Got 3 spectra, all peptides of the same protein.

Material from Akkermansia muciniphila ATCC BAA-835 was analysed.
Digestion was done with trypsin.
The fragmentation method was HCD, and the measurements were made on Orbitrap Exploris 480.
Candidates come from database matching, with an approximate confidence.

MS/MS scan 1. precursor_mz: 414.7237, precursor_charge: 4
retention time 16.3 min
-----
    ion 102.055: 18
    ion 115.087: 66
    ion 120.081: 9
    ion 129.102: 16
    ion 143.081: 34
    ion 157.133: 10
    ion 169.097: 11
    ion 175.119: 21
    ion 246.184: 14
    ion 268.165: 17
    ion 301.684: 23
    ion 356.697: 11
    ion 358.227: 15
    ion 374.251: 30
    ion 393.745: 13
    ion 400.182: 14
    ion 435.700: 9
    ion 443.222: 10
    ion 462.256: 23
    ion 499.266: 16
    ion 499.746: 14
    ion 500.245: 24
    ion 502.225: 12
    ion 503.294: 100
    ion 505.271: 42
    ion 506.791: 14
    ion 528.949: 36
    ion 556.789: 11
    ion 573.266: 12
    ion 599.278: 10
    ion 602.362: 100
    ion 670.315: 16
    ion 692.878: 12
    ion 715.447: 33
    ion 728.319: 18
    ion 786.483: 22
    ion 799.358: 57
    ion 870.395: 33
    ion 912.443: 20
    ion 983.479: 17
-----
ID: AAETRDPEALVEKAR (almost certain)
Assignments:
- E immonium, 102.055
- a2, 115.087
- b2, 143.081
- y1, 175.119
- y5++, 301.684
- y6++, 358.227
- y3, 374.251
- y7++, 393.745
- b8++, 435.700
- y12+++, 462.256
- int(ETRD), 502.225
- y4, 503.294
- y13+++, 505.271
- y9++, 506.791
- y14+++, 528.949
- y5, 602.362
- y12++, 692.878
- y6, 715.447
- y7, 786.483
- b8, 870.395

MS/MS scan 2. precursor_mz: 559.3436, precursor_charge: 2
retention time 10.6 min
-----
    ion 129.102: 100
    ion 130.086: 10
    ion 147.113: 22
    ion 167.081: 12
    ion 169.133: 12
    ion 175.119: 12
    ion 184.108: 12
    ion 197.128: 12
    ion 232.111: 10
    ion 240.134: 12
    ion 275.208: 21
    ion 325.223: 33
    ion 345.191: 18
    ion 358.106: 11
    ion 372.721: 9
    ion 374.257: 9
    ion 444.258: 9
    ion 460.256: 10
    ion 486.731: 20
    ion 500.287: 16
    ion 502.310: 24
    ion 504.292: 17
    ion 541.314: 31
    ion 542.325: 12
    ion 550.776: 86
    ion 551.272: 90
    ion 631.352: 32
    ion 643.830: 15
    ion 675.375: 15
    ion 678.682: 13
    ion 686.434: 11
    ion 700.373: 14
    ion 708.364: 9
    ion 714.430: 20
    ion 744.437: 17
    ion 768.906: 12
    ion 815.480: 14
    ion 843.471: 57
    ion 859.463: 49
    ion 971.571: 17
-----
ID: RYLAPLEKK (almost certain)
Assignments:
- y1-H2O, 129.102
- y1-NH3, 130.086
- y1, 147.113
- y2, 275.208
- b4, 504.292
- a6, 686.434
- b6, 714.430
- a7, 815.480
- b7, 843.471
- b8, 971.571
Looks chimeric with: QMDLEQARK, 2+, precursor 559.78. Ions: y4 502.310, y5 631.352, y6 744.437, y7 859.463

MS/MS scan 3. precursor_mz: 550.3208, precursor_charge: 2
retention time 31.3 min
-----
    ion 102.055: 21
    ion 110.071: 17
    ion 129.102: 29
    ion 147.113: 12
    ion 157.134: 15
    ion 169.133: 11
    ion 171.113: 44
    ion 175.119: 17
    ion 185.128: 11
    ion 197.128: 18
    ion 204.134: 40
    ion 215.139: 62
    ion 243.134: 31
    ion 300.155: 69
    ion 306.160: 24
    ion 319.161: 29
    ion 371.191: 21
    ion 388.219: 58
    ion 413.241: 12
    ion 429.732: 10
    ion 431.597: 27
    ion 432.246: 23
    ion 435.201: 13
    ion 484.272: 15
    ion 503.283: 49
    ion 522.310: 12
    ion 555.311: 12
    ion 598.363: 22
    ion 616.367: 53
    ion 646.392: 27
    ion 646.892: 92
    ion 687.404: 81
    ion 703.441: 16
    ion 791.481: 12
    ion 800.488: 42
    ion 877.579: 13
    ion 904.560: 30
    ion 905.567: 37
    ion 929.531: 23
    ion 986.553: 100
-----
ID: IGELALALDGK (almost certain)
Assignments:
- E immonium, 102.055
- y1-H2O, 129.102
- y1, 147.113
- int(LA-CO), 157.134
- b2, 171.113
- int(LA), 185.128
- y2, 204.134
- int(EL-CO), 215.139
- int(EL), 243.134
- b3, 300.155
- y3, 319.161
- int(GELA), 371.191
- b4, 413.241
- y4, 432.246
- b5, 484.272
- y5, 503.283
- y6, 616.367
- y7, 687.404
- y8, 800.488
- y9, 929.531
- y10, 986.553

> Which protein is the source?
Sel1 domain protein repeat-containing protein (Amuc_2163, B2UPU2).

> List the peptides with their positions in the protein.
RYLAPLEKK (167-175), IGELALALDGK (221-231), AAETRDPEALVEKAR (785-799).

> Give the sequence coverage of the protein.
Covered residues: 35/920 (4%).